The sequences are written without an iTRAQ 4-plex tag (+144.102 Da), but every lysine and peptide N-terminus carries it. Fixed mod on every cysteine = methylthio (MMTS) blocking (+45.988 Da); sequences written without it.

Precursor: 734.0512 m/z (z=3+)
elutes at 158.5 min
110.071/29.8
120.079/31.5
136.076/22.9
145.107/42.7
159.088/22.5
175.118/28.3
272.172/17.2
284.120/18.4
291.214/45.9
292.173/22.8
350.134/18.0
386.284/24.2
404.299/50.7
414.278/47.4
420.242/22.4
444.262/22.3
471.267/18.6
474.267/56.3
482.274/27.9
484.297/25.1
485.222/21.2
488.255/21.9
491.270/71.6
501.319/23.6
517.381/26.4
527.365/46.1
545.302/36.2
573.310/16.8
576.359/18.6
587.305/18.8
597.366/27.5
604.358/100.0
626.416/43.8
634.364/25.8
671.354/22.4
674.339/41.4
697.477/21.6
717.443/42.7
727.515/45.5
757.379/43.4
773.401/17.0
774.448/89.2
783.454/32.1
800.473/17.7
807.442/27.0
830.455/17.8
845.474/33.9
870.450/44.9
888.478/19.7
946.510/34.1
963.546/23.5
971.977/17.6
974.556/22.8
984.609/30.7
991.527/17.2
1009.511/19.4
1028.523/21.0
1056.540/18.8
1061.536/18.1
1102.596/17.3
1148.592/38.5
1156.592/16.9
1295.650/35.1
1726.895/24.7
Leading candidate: ITDAETLFSDYWIGLRR - 99%
Modified residues: only the fixed ones
Chemical formula: C98[13C]3H154N25[15N]O29
Calculated monoisotopic mass: 2199.1446 Da
Backbone bonds with an ion: 9 of 16
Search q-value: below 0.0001
Protein: DUF2249 domain-containing protein (DN052_16055, A0A2W1KB48)
Species: Acidithiobacillus ferrooxidans
Neutral mass: 2199.132 Da
Residues the ladder does not order: T2-D3, T6-L7, F8-D10, W12-I13, G14-R16
What each peak is:
474.267  b3
870.450  b7-H2O
757.379  b6-H2O
145.107  tag ion
674.339  b5
1148.592  y9-NH3
545.302  b4
1295.650  y10-NH3
946.510  y7-NH3
783.454  y6-NH3
120.079  imm F
175.118  y1
482.274  y7^2
484.297  y4-NH3
1726.895  y14
501.319  y4
963.546  y7
136.076  imm Y
159.088  imm W
888.478  b7
1061.536  y8-NH3
350.134  int FSD
800.473  y6
971.977  y16^2

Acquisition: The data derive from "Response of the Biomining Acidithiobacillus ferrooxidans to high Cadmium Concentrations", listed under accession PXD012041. The sample derives from Acidithiobacillus ferrooxidans ATCC 53993. Proteolysis: trypsin. The measurements were made on TripleTOF 5600.